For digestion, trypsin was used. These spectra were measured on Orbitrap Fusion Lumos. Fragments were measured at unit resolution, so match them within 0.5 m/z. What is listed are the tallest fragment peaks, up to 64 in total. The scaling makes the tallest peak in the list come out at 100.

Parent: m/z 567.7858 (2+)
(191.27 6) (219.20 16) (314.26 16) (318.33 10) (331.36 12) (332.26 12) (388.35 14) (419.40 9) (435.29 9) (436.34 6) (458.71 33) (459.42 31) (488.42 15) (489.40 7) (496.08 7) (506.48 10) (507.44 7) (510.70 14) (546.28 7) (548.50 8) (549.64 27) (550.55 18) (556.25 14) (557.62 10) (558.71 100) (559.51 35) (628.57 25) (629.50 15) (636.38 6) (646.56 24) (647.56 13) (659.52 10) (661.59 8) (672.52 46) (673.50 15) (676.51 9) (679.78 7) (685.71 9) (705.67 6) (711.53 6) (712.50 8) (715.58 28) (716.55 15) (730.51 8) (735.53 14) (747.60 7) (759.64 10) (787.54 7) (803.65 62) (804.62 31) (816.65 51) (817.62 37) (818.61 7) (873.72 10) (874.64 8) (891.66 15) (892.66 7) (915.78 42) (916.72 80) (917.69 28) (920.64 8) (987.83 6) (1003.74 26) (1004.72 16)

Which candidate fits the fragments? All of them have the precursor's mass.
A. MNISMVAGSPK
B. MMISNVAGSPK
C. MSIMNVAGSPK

C, that is, MSIMNVAGSPK. Matched fragment ions of the b and y series: 9 for A, 12 for B and 14 for C.

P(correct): 0.99
Fragment ions: {"191.27": "a2+", "219.20": "b2+", "314.26": "b3-H2O+", "331.36": "y3+", "332.26": "b3+", "388.35": "y4+", "459.42": "y5+", "659.52": "b6-NH3+", "672.52": "y7+", "673.50": "y7+ isotope", "676.51": "b6+", "730.51": "b7-NH3+", "747.60": "b7+", "787.54": "b8-NH3+", "803.65": "y8+", "891.66": "b9+", "892.66": "b9+ isotope", "916.72": "y9+", "917.69": "y9+ isotope", "1003.74": "y10+", "1004.72": "y10+ isotope"}